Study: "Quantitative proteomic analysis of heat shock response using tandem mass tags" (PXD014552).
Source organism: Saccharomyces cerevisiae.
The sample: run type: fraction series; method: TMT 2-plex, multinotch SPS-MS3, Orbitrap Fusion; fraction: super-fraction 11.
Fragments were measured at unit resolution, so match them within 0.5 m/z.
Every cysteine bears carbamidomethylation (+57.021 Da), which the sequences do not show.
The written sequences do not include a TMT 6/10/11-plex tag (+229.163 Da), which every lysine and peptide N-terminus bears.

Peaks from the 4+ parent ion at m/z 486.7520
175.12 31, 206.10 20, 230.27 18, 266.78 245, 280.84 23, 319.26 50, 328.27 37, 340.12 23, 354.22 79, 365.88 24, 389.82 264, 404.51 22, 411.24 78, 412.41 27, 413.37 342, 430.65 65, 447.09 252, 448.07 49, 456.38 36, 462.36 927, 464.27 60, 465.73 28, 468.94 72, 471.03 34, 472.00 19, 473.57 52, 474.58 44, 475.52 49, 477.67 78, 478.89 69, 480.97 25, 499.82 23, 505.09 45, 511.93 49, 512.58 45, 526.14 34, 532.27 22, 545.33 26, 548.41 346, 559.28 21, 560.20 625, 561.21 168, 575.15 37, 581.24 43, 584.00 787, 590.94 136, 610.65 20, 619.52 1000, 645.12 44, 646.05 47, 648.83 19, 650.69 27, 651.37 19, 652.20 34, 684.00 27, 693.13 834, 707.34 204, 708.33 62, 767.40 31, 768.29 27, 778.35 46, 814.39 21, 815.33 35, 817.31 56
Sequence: CGIFAAFRHEDVHR
Confidence: firm, 99%
Elemental formula: C83[13C]4H131N26[15N]O22S; Error: +0.1 ppm; Protein: Asparagine synthetase [glutamine-hydrolyzing] 1 (ASN1, P49089); Residues the ladder does not order: C1-G2, F7-E10, V12-H13
Interpreted peaks:
175.12 31 "y1", 206.10 20 "n/a", 230.27 18 "n/a", 266.78 245 "n/a", 280.84 23 "n/a", 319.26 50 "n/a", 328.27 37 "n/a", 340.12 23 "n/a", 354.22 79 "n/a", 365.88 24 "n/a", 389.82 264 "b5++ or y9+++", 404.51 22 "n/a", 411.24 78 "y3", 412.41 27 "y3 M+1", 413.37 342 "y10+++", 430.65 65 "n/a", 447.09 252 "b2", 448.07 49 "b2 M+1", 456.38 36 "n/a", 462.36 927 "y11+++", 464.27 60 "n/a", 465.73 28 "n/a", 468.94 72 "n/a", 471.03 34 "n/a", 472.00 19 "n/a", 473.57 52 "n/a", 474.58 44 "n/a", 475.52 49 "n/a", 477.67 78 "n/a", 478.89 69 "n/a", 480.97 25 "n/a", 499.82 23 "n/a", 505.09 45 "n/a", 511.93 49 "n/a", 512.58 45 "n/a", 526.14 34 "y4", 532.27 22 "a3", 545.33 26 "n/a", 548.41 346 "y8++", 559.28 21 "n/a", 560.20 625 "b3", 561.21 168 "b3 M+1", 575.15 37 "n/a", 581.24 43 "n/a", 584.00 787 "y9++", 590.94 136 "b13+++", 610.65 20 "n/a", 619.52 1000 "y10++", 645.12 44 "n/a", 646.05 47 "n/a", 648.83 19 "n/a", 650.69 27 "n/a", 651.37 19 "n/a", 652.20 34 "n/a", 684.00 27 "n/a", 693.13 834 "y11++", 707.34 204 "b4", 708.33 62 "b4 M+1", 767.40 31 "n/a", 768.29 27 "n/a", 778.35 46 "b5", 814.39 21 "n/a", 815.33 35 "n/a", 817.31 56 "n/a"